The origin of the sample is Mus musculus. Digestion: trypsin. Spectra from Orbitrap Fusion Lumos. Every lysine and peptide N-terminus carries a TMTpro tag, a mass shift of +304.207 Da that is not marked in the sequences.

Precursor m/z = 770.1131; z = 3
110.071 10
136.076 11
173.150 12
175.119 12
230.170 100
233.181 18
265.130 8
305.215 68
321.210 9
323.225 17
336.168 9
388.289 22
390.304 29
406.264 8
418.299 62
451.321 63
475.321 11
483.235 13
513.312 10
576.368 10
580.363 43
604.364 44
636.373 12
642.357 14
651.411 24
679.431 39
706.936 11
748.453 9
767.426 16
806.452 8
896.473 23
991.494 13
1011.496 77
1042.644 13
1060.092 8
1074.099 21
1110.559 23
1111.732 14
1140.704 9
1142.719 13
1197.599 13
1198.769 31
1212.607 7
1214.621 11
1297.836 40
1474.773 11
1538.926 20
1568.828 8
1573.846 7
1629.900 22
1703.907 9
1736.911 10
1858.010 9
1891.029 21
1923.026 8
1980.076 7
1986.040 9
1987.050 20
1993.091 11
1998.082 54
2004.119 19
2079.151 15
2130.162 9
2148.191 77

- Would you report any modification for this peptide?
  No modification to report.

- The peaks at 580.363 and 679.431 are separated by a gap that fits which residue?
  Observed difference: 99.068. Matching residue: valine (V). Residue mass: 99.068.

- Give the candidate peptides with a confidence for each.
  LGEYEDVSKVEK [almost certain, 99%]

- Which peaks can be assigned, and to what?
  imm(Y) (136.08), whole tag (305.22), a1 (390.30), b1 (418.30), y1 (451.32), b2 (475.32), a3 (576.37), y2 (580.36), b3 (604.36), y3 (679.43), y7++ (706.94), int SKVE (748.45), b4 (767.43), b9-H2O++ (806.45), b5 (896.47), b6 (1011.50), b7 (1110.56), y4 (1111.73), b8 (1197.60), y5 (1198.77), y6 (1297.84), b9 (1629.90), b11 (1858.01), y11 (1891.03)

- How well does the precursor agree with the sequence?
  Compared with the calculated m/z (770.1121), the error amounts to +1.3 ppm.

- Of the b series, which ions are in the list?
  b1, b2, b3, b4, b5, b6, b7, b8, b9 and b11.

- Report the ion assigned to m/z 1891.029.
  The peak at m/z 1891.029 is y11: the last 11 residues (GEYEDVSKVEK), charge 1+.

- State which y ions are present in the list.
  y1, y2, y3, y4, y5, y6, y7 and y11.